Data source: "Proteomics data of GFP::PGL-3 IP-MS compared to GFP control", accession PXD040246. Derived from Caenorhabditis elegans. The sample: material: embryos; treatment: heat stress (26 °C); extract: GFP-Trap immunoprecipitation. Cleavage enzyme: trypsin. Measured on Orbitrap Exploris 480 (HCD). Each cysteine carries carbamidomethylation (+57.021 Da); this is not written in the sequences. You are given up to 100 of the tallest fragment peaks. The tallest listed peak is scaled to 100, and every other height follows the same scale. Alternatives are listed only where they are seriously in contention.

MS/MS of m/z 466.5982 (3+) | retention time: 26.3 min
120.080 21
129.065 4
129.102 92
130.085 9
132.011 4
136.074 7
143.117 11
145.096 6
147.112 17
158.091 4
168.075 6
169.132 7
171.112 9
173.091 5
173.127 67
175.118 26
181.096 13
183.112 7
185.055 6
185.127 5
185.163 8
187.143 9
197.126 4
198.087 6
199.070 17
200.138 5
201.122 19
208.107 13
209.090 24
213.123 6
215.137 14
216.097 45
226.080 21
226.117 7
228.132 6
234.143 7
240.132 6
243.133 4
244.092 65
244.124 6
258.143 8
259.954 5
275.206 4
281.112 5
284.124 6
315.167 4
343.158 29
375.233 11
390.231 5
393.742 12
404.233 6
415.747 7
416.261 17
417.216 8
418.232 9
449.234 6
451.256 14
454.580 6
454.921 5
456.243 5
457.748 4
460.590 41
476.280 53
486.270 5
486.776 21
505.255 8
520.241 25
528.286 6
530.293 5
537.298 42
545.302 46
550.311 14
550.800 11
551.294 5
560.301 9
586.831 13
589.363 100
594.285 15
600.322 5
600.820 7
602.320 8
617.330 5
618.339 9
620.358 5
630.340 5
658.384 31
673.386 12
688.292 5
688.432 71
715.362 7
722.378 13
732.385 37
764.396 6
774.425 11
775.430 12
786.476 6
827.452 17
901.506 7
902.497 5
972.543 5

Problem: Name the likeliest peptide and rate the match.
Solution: QPVTADKIEQLR - confident, 99%

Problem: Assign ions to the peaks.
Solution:
158.09 y_1-NH3
175.12 y_1
208.11 b_2-H2O
209.09 b_2-NH3
226.12 b_2
315.17 internal-ADK
393.74 y_6^2
416.26 y_3
418.23 b_8-H2O^2
451.26 y_7^2
460.59 p-H2O^3
486.78 y_8^2
537.30 y_9^2
545.30 y_4
586.83 y_10^2
594.29 b_6-H2O
658.38 y_5
722.38 b_7-H2O
786.48 y_6
901.51 y_7
972.54 y_8

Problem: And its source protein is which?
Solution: Non-structural maintenance of chromosomes element 4 (nse-4, Q9XTV3), residues 21 to 32.

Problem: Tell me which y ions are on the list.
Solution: y1, y3, y4, y5, y6, y7, y8, y9 and y10.

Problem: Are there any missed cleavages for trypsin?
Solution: 1 altogether: after K7.

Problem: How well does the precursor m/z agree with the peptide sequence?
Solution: The error is +3.8 ppm relative to the theoretical m/z of 466.5964.